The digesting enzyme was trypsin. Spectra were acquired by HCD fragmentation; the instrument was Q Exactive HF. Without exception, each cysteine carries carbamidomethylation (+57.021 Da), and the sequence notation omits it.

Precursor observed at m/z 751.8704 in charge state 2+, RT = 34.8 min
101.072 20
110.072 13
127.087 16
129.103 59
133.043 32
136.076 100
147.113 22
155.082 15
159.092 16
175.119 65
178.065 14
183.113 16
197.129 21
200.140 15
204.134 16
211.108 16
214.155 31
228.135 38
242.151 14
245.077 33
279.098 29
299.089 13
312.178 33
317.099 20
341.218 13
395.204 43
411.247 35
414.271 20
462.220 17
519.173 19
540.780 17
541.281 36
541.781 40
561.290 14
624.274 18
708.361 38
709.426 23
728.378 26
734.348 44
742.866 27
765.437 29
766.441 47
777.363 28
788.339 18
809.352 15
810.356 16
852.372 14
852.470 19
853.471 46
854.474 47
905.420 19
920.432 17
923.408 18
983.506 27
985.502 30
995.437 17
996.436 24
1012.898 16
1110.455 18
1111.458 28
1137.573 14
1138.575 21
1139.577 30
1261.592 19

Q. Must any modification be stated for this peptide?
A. Nope.

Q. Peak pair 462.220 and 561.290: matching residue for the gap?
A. The residue mass of valine (V) is 99.068, which matches the gap of 99.070.

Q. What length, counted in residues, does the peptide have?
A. 13 residues in total.

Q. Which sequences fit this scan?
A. QLENLQSEVEEGK
Probability: 99%
Lower-ranked matches: none in contention

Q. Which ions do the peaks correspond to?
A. y1 (147.113) | y2 (204.134) | y4 (462.220) | y5 (561.290) | y7 (777.363) | y8 (905.420) | y11 (1261.592) | b2 (242.151) | y1-H2O (129.103) | b6-H2O (708.361) | a1 (101.072) | a2 (214.155) | parent-H2O^2 (742.866)

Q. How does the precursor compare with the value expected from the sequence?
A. Theory gives m/z 751.8703; the error is then +0.2 ppm.

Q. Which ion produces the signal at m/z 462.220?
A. The m/z 462.220 peak is y4, meaning the last 4 residues (EEGK), charge 1+.

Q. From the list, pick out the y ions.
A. y1, y2, y4, y5, y7, y8 and y11.